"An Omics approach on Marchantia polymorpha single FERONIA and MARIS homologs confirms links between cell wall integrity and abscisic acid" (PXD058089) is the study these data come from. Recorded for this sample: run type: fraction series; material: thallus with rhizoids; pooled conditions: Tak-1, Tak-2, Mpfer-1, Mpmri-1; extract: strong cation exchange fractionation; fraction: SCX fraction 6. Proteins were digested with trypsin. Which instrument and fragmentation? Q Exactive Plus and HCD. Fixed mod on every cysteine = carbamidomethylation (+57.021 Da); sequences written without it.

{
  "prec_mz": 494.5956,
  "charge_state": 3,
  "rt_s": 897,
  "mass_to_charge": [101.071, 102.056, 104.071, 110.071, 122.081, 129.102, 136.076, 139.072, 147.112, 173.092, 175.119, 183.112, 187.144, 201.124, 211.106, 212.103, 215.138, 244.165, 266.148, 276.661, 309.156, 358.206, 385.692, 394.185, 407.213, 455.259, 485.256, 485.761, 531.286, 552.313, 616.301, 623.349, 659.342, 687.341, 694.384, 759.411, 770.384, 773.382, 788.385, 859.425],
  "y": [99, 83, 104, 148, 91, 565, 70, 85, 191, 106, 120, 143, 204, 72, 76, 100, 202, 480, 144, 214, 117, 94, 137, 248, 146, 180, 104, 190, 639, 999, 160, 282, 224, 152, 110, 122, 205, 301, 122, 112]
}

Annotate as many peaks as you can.
147.112 → y1
244.165 → y2
358.206 → y3
455.259 → y4
552.313 → y5
276.661 → y5++
623.349 → y6
694.384 → y7
616.301 → b7
687.341 → b8
788.385 → b9
859.425 → b10
129.102 → y1-H2O
770.384 → b9-H2O
385.692 → b9-H2O++
659.342 → a8
173.092 → AT internal
212.103 → PN internal
266.148 → APP internal
309.156 → PPN internal
101.071 → Q immonium

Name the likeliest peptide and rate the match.
KSSQAGGATAAPPNPK, probability 0.99

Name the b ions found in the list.
b7, b8, b9 and b10.

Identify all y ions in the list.
y1, y2, y3, y4, y5, y6 and y7.

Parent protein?
Small EDRK-rich factor-like N-terminal domain-containing protein (AXG93_40s1170, A0A176WBN7), residues 222 to 237.

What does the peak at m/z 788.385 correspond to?
It is b9 at m/z 788.385: the first 9 residues (KSSQAGGAT), charge 1+.